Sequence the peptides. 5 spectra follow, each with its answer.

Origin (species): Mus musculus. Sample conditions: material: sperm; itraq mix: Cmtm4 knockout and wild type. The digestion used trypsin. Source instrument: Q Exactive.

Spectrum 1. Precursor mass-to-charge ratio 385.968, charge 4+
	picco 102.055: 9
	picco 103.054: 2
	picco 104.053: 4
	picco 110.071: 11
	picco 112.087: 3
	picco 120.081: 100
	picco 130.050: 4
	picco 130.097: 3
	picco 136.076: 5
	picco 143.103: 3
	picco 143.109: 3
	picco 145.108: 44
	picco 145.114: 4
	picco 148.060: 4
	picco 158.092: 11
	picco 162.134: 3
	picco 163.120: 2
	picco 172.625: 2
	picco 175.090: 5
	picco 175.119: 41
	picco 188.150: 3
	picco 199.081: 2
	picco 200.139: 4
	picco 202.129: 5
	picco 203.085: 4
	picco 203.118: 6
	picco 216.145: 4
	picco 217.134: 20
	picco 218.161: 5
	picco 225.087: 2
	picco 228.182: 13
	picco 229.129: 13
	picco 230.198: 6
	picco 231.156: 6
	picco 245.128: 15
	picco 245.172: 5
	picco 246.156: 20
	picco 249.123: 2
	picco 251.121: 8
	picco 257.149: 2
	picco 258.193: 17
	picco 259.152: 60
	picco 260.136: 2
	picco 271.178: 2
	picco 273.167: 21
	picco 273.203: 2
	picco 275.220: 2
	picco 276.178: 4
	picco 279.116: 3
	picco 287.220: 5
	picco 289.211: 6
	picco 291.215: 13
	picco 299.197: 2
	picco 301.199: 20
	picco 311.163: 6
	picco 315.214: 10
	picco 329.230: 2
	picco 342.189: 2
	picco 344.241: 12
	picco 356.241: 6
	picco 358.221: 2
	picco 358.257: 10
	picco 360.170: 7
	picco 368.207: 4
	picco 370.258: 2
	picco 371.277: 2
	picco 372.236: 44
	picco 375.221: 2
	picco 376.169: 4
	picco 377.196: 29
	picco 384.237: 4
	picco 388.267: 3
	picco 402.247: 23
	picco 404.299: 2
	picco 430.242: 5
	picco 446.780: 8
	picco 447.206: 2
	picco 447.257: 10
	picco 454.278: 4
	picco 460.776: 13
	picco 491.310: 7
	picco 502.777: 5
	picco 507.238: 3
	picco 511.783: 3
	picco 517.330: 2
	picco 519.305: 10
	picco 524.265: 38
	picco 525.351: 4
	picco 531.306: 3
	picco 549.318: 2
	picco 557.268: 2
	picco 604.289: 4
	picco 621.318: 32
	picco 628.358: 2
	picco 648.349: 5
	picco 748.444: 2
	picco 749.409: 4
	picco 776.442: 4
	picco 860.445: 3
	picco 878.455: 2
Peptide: (itraq4)-NIFEK(itraq4)PFMAR
Confidence in the match: almost certain, 99%
Alternative assignments: none found
Monoisotopic mass: 1539.8475 Da | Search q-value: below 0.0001
Fragment matches:
175.12  y1
246.16  y2
377.20  y3
524.27  y4
621.32  y5
311.16  y5^2
447.26  y6^2
511.78  y7^2
259.15  b1
372.24  b2
519.31  b3
648.35  b4
460.78  b5^2
158.09  y1-NH3
229.13  y2-NH3
360.17  y3-NH3
507.24  y4-NH3
604.29  y5-NH3
502.78  y7-H2O^2
231.16  a1
344.24  a2
491.31  a3
175.09  internal-MA-CO
203.09  internal-MA
217.13  internal-PF-CO
245.13  internal-PF
251.12  internal-FM-CO
279.12  internal-FM
370.26  internal-K(itraq4)P
376.17  internal-PFM
384.24  internal-EK(itraq4)-H2O
402.25  internal-EK(itraq4)
447.21  internal-PFMA
531.31  internal-FEK(itraq4)-H2O
549.32  internal-FEK(itraq4)
102.06  E immonium
104.05  M immonium
112.09  R-NH3 immonium
120.08  F immonium
145.11  whole tag

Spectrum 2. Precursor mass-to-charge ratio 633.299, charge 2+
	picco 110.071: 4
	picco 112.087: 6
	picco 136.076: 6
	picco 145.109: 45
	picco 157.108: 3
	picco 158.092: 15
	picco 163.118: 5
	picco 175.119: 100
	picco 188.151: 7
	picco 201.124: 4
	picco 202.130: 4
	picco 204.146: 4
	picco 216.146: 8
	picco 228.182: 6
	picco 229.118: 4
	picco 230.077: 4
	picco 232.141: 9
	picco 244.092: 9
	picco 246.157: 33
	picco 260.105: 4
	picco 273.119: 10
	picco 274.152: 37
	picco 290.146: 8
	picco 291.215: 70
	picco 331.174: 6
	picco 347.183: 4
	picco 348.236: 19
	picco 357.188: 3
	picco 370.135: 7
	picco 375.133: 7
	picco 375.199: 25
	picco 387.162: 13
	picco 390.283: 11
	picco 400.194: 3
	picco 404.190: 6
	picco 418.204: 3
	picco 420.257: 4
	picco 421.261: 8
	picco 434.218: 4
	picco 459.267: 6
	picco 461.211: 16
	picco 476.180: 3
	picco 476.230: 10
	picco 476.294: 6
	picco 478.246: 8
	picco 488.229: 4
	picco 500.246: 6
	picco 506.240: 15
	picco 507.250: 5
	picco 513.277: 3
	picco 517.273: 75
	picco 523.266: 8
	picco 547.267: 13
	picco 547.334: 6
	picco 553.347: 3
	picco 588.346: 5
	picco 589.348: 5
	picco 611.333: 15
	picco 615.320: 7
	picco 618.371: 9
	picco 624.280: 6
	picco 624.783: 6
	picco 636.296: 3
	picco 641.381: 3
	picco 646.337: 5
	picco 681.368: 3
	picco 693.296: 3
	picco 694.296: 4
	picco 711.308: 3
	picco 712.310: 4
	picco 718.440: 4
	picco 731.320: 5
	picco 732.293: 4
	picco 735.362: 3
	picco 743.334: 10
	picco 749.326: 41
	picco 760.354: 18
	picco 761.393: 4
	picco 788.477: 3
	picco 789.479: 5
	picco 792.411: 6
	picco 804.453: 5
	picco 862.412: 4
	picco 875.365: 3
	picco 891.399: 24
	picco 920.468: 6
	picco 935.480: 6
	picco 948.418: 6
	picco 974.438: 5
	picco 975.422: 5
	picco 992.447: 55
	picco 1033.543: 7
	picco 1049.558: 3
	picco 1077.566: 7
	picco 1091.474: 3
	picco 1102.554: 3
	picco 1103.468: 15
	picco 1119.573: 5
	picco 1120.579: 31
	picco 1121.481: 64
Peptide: (itraq4)-ETMQDLNDR
Confidence in the match: almost certain, 99%
Alternative assignments: none found
Monoisotopic mass: 1264.5840 Da | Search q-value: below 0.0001
Fragment matches:
175.12  y1
290.15  y2
404.19  y3
517.27  y4
760.35  y6
891.40  y7
992.45  y8
274.15  b1
375.20  b2
506.24  b3
749.33  b5
862.41  b6
1091.47  b8
157.11  y1-H2O
158.09  y1-NH3
273.12  y2-NH3
387.16  y3-NH3
500.25  y4-NH3
743.33  y6-NH3
974.44  y8-H2O
975.42  y8-NH3
357.19  b2-H2O
488.23  b3-H2O
731.32  b5-H2O
732.29  b5-NH3
246.16  a1
478.25  a3
624.78  p-NH3^2
201.12  internal-DL-CO
229.12  internal-DL
230.08  internal-ND
244.09  internal-QD
260.11  internal-MQ
375.13  internal-MQD
476.18  internal-TMQD
112.09  R-NH3 immonium
145.11  whole tag

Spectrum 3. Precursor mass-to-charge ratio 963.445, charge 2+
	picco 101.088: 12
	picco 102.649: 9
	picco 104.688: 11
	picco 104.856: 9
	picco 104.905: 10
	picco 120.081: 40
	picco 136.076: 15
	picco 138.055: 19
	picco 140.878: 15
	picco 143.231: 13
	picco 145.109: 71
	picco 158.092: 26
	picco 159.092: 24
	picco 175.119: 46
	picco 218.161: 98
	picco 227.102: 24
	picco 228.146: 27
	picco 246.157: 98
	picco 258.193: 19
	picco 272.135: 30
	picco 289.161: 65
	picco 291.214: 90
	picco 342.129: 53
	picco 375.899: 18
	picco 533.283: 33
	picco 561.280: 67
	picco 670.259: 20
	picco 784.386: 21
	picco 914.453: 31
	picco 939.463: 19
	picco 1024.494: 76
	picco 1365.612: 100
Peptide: (itraq4)-TWEPEDVC(cam)SFLENR
Confidence in the match: highly likely, 90%
Alternative assignments: none found
Monoisotopic mass: 1924.8747 Da | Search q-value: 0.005
Fragment matches:
175.12  y1
289.16  y2
1024.49  y8
1365.61  y11
246.16  b1
561.28  b3
158.09  y1-NH3
272.14  y2-NH3
218.16  a1
533.28  a3
227.10  internal-EP
342.13  internal-PED
120.08  F immonium
159.09  W immonium
145.11  whole tag

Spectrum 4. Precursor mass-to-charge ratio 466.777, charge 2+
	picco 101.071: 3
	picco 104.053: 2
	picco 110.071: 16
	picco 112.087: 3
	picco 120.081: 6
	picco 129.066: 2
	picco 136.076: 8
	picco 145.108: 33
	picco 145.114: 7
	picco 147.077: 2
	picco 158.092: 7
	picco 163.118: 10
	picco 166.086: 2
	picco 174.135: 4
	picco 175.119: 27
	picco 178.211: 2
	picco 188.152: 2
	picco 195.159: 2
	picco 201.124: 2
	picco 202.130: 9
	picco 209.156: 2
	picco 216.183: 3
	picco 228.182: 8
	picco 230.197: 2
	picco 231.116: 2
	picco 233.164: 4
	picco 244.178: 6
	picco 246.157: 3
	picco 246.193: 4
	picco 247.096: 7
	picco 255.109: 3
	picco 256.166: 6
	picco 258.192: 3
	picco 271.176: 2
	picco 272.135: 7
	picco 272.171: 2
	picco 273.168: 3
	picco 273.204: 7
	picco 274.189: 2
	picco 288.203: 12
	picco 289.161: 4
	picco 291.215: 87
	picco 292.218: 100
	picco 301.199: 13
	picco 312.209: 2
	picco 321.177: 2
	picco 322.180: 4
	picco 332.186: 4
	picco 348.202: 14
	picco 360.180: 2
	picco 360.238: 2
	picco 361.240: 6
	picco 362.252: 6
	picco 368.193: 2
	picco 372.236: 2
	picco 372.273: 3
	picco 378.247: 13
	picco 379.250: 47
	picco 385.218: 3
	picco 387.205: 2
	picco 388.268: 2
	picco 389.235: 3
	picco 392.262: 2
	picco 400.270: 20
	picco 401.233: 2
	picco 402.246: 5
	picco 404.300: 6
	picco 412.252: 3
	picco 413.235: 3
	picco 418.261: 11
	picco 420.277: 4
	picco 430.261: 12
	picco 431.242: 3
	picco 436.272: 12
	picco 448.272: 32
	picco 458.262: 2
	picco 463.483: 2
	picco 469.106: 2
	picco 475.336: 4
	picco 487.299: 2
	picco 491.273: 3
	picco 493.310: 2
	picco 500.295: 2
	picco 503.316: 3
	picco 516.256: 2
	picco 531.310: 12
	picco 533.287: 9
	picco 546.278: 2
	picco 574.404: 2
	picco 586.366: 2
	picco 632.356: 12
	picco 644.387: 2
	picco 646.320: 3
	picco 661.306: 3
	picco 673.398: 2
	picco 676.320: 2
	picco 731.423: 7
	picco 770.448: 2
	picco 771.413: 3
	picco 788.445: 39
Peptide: (itraq4)-GVVMLNR
Confidence in the match: almost certain, 99%
Alternative assignments: none found
Monoisotopic mass: 931.5395 Da | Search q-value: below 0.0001
Fragment matches:
175.12  y1
289.16  y2
402.25  y3
533.29  y4
632.36  y5
731.42  y6
202.13  b1
301.20  b2
400.27  b3
531.31  b4
644.39  b5
158.09  y1-NH3
272.14  y2-NH3
385.22  y3-NH3
516.26  y4-NH3
174.14  a1
273.20  a2
372.27  a3
503.32  a4
458.26  p-NH3^2
104.05  M immonium
112.09  R-NH3 immonium
145.11  whole tag

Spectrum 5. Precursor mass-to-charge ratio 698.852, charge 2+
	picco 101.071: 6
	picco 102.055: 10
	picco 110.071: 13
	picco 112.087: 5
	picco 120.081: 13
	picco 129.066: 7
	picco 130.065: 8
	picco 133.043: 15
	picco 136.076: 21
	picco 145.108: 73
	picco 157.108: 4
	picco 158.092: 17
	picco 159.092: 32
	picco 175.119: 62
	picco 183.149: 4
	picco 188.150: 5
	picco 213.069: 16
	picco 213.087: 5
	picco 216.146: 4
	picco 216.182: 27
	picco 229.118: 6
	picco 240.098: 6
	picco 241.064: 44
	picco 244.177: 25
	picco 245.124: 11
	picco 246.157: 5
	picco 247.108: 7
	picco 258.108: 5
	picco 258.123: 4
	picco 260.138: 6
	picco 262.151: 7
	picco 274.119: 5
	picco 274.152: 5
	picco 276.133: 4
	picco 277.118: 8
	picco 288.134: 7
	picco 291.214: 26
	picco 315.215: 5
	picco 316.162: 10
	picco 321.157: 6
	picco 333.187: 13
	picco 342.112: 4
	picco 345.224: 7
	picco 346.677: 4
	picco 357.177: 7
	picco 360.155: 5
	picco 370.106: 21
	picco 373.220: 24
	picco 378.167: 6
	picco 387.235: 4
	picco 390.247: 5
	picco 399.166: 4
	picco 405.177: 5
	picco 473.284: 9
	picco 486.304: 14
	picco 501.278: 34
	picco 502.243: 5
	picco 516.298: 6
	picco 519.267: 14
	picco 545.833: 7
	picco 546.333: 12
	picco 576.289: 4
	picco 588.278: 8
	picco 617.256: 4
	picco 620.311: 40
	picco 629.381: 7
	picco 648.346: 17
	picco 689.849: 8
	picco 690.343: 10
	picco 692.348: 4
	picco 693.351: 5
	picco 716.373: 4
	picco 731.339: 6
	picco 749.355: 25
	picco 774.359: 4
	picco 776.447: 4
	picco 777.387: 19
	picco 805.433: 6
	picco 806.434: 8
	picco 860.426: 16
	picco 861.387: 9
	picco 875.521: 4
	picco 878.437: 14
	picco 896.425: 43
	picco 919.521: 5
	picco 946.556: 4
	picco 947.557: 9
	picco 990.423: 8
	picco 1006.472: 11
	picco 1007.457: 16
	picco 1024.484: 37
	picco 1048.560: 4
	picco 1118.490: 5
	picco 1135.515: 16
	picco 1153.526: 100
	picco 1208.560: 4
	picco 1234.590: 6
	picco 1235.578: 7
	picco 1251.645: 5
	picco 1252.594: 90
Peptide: (itraq4)-VEQFETWASR
Confidence in the match: almost certain, 99%
Alternative assignments: none found
Monoisotopic mass: 1395.6905 Da | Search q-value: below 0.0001
Fragment matches:
175.12  y1
262.15  y2
333.19  y3
519.27  y4
620.31  y5
749.36  y6
896.43  y7
1024.48  y8
1153.53  y9
244.18  b1
373.22  b2
501.28  b3
648.35  b4
777.39  b5
878.44  b6
157.11  y1-H2O
158.09  y1-NH3
245.12  y2-NH3
316.16  y3-NH3
502.24  y4-NH3
731.34  y6-H2O
1006.47  y8-H2O
1007.46  y8-NH3
1135.52  y9-H2O
860.43  b6-H2O
216.18  a1
345.22  a2
473.28  a3
689.85  p-H2O^2
690.34  p-NH3^2
240.10  internal-EQ-H2O
258.11  internal-EQ
258.12  internal-WA
260.14  internal-TW-CO
276.13  internal-QF
277.12  internal-FE
288.13  internal-TW
360.16  internal-FET-H2O
378.17  internal-FET
405.18  internal-EQF
101.07  Q immonium
102.06  E immonium
112.09  R-NH3 immonium
120.08  F immonium
159.09  W immonium
145.11  whole tag